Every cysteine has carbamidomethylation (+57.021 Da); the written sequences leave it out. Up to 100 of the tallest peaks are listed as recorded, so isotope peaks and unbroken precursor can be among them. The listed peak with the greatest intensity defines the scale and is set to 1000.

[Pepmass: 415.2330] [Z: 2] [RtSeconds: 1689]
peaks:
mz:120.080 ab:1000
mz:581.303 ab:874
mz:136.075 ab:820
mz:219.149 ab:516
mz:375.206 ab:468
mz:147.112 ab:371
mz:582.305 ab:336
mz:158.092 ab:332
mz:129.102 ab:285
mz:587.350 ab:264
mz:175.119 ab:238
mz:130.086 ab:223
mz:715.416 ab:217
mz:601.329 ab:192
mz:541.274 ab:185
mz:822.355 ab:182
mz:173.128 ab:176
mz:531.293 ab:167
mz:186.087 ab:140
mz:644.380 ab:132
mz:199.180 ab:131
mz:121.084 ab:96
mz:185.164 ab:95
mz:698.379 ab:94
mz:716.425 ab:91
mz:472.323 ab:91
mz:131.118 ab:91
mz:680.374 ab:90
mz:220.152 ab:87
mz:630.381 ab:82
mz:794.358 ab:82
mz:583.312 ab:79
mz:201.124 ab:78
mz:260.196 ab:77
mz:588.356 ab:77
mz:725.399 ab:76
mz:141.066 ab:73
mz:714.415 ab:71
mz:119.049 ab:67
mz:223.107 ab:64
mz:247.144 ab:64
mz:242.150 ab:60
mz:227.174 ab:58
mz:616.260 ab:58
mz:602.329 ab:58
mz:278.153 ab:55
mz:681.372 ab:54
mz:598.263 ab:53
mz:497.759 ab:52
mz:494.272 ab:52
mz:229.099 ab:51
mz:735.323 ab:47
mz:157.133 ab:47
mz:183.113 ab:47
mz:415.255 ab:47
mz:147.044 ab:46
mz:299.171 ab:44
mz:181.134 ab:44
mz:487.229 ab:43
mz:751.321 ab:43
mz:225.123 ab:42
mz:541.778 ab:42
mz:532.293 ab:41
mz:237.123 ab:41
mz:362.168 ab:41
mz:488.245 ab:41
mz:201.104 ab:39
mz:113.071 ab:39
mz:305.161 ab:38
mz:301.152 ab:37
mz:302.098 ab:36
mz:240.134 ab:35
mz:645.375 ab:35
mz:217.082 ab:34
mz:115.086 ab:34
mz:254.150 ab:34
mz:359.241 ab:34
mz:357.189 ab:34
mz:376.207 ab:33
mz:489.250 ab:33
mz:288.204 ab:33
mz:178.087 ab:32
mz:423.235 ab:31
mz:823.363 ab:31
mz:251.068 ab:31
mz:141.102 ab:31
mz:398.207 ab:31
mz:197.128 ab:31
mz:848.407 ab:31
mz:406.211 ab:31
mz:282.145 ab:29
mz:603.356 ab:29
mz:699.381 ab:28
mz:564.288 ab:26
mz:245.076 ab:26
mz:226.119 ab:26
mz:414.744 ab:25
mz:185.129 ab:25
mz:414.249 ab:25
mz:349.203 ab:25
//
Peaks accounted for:
  147.11 y1 +K
  278.15 y2 +M
  375.21 y3 +P
  531.29 y5 +GV
  644.38 y6 +L
  715.42 y7 +A
  186.09 b2 +NA
  299.17 b3 +L
  129.10 y1-H2O
  130.09 y1-NH3
  282.15 b3-NH3
  158.09 a2
  242.15 int. ALG
  254.15 int. GVP
  376.21 y3 13C
  532.29 y5 13C
  716.43 y7 13C
Peptide: NALGVPMK, probability 0.95
Chemical formula: C36H64N10O10S; Bonds covered: 6 of 7; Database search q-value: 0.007; Source protein: Intermembrane lipid transfer protein VPS13C (Vps13c, Q8BX70); Position in protein: 2423-2430
Probable co-eluting peptide: FVSATFR [z=2] - y1 175.12, b2 247.14, y3 423.24, y4 494.27, y5 581.30, y6 680.37

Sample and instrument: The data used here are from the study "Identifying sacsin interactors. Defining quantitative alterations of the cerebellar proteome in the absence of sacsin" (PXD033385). Organisms in this study: Homo sapiens and Mus musculus. The sample: strain: C57BL/6; material: cerebellum; genotype: wild type; extract: whole tissue lysate (8 M urea); method: Orbitrap Exploris 480. The peptides come from proteins digested with trypsin. Fragmentation technique: HCD.